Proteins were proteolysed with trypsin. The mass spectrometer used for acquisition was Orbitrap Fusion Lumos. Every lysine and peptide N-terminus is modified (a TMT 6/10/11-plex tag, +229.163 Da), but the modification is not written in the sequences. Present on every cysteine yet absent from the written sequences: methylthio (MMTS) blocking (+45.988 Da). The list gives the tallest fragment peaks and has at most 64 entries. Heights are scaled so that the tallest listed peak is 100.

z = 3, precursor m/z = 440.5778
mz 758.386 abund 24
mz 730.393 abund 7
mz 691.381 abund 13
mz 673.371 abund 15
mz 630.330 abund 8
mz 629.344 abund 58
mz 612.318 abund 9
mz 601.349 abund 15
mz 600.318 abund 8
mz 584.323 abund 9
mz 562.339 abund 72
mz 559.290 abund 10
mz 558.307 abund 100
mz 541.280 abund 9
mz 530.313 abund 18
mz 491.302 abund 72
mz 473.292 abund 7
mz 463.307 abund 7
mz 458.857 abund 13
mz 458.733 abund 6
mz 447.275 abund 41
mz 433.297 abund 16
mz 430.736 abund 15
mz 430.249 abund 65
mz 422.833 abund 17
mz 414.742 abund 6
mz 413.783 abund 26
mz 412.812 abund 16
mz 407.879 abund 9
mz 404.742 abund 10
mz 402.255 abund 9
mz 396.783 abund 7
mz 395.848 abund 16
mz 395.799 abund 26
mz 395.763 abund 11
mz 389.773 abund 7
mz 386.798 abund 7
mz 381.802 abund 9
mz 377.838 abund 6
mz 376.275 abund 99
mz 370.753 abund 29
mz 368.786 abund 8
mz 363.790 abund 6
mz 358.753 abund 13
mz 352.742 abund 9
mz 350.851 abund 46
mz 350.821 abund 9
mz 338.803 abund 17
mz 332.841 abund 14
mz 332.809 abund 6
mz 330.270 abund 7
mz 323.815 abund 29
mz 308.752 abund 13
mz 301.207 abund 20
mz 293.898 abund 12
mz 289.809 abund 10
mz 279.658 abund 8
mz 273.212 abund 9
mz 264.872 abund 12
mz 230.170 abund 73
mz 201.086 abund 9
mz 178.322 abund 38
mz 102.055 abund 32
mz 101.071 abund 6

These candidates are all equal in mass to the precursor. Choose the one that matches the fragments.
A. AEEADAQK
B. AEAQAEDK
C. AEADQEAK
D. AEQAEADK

It's D: AEQAEADK.

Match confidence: 99%
Peaks accounted for:
- 101.071: imm Q
- 102.055: imm E
- 201.086: AE internal
- 230.170: intact tag
- 273.212: a1
- 301.207: b1
- 376.275: y1
- 402.255: a2
- 430.249: b2
- 473.292: y2-H2O
- 491.302: y2
- 530.313: a3
- 541.280: b3-NH3
- 558.307: b3
- 562.339: y3
- 601.349: a4
- 612.318: b4-NH3
- 629.344: b4
- 673.371: y4-H2O
- 691.381: y4
- 730.393: a5
- 758.386: b5